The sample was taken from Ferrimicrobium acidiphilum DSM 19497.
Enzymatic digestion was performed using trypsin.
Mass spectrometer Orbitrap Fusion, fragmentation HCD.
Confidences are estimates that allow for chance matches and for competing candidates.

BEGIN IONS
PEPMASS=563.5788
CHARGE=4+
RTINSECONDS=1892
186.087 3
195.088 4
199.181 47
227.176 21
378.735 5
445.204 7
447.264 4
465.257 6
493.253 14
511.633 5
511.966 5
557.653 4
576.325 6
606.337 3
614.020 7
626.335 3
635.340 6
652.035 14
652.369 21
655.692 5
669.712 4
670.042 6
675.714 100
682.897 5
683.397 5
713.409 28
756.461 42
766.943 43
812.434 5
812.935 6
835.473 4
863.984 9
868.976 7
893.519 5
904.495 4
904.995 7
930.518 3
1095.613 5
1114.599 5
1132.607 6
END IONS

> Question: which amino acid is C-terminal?
The residue is lysine (K).

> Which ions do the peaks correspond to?
y(21)^3 at 675.714, a(2) at 199.181, y(16)^2 at 766.943, y(8) at 756.461, y(22)^3 at 713.409, y(20)^3 13C at 652.369, b(2) at 227.176, y(20)^3 at 652.035, y(18)^2 at 863.984, y(19)^3 at 614.020, y(18)^3 at 576.325, y(14)^2 13C at 683.397, y(8)^2 at 378.735, y(16)^3 13C at 511.966, y(14)^2 at 682.897, y(11) at 1095.613, y(16)^3 at 511.633, y(9) at 893.519, y(9)^2 at 447.264, y(17)^2 at 835.473, GH internal at 195.088, AN internal at 186.087

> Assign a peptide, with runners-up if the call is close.
LLANLGHPAGVITTHPSAVIAAK
Match confidence: secure
Could also be: none found

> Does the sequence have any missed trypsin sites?
Missed sites: 0.

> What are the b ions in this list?
b2.

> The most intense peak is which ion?
The peak at m/z 675.714 comes from y(21)^3, that is, the last 21 residues (ANLGHPAGVITTHPSAVIAAK), charge 3+.

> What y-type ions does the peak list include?
y8, y9, y11, y14, y16, y17, y18, y19, y20, y21 and y22.